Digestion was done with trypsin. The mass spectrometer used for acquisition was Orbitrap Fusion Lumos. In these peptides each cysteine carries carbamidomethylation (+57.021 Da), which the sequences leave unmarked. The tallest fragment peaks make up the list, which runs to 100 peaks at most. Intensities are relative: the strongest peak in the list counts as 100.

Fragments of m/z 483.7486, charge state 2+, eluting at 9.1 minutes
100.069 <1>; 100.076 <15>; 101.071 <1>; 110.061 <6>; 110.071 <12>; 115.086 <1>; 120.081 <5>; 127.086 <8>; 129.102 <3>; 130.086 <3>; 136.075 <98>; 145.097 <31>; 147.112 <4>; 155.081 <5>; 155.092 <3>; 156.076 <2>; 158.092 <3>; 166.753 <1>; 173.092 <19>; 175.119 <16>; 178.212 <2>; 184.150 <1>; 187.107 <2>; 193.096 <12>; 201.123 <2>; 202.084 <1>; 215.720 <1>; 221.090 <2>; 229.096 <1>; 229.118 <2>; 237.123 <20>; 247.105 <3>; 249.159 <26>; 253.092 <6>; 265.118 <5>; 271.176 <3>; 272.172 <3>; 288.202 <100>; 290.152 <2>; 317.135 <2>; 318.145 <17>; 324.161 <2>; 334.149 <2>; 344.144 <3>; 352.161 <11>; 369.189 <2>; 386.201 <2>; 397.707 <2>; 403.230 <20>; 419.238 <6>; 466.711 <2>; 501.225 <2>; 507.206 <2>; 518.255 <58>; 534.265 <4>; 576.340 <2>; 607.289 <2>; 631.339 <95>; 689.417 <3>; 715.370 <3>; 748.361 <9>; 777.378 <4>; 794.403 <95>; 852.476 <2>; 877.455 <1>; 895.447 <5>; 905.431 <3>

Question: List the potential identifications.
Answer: ATYLDDLR
Match confidence: almost certain, 99%

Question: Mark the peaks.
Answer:
* 136.075 = immonium Y
* 145.097 = a2
* 155.081 = b2-H2O
* 158.092 = y1-NH3
* 173.092 = b2
* 175.119 = y1
* 201.123 = int. LD-CO
* 229.118 = int. LD
* 237.123 = int. TY-CO
* 247.105 = int. TY-H2O
* 265.118 = int. TY
* 271.176 = y2-NH3
* 288.202 = y2
* 318.145 = b3-H2O
* 344.144 = int. LDD
* 386.201 = y3-NH3
* 397.707 = y6 2+
* 403.230 = y3
* 501.225 = y4-NH3
* 507.206 = int. YLDD
* 518.255 = y4
* 631.339 = y5
* 777.378 = y6-NH3
* 794.403 = y6
* 895.447 = y7

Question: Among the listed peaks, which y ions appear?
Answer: y1, y2, y3, y4, y5, y6 and y7.

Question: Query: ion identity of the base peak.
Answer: The m/z 288.202 peak is y2, meaning the last 2 residues (LR), charge 1+.